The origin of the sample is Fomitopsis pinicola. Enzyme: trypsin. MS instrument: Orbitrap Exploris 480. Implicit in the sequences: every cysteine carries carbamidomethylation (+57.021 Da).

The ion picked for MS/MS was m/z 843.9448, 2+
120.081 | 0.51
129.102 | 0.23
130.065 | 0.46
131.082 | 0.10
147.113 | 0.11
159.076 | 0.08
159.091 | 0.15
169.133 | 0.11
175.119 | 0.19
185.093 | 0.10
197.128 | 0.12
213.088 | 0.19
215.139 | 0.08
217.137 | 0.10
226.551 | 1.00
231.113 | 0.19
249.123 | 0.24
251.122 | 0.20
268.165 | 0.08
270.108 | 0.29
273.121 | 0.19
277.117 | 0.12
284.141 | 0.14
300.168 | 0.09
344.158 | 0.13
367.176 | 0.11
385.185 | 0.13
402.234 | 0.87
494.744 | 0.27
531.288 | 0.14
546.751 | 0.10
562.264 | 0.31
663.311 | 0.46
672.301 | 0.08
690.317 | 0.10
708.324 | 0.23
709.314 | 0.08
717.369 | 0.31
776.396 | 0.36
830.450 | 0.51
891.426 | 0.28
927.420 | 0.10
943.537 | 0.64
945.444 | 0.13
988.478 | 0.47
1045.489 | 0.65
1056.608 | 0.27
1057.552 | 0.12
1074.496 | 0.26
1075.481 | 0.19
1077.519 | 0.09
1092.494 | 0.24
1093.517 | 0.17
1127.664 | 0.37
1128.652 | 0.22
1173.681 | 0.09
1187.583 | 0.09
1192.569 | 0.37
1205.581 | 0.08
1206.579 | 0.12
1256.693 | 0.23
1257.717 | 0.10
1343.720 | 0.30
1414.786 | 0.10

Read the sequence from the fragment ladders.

The precursor is at m/z 843.9448, its charge is 2+, and its neutral mass is 1685.875 Da.

For the y series, read from the C-terminus and start from water plus a proton (19.018):
y1 175.119: +156.101 = R
y(n) 531.288: +356.169 = an unread stretch
y(n) 717.369: +186.081 = W
y(n) 830.450: +113.081 = L/I
y(n) 943.537: +113.087 = L/I
y(n) 1056.608: +113.071 = L/I
y(n) 1127.664: +71.056 = A
y(n) 1256.693: +129.029 = E
y(n) 1343.720: +87.027 = S
Gap from the last y ion to MH+: 343.16 = an unread stretch

b series, N-terminal end first, starting from the mass of a proton (1.007):
b2 159.076: +158.069 = perhaps A + S, or G + T (order unknown)
b3 273.121: +114.045 = N
b4 344.158: +71.037 = A

From these steps alone: {158.069}NASEALLLW{356.169}R. L is written for L/I.

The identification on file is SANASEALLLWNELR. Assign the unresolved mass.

SA weighs 158.069, for the gap of 158.069.
NEL weighs 356.170, for the gap of 356.169.
Whole peptide: calculated 1685.874 Da, measured 1685.875.

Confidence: very high, 99%
Fragment ions:
131.082: a2
159.076: b2
159.091: Imm-W
175.119: y1
273.121: b3
344.158: b4
531.288: y4
717.369: y5
830.450: y6
943.537: y7
1056.608: y8
1127.664: y9
1256.693: y10
1343.720: y11
1414.786: y12
Looks chimeric with: EFSDKTPWTIMFGPDLTCPGTK, 3+, precursor 843.40. Ions: y1 147.113, b2 277.117, y4 402.234, y5 562.264, y6 663.311, b6 708.324, y7 776.396, y8 891.426, y9 988.478, b9 1092.494, y11 1192.569, b10 1205.581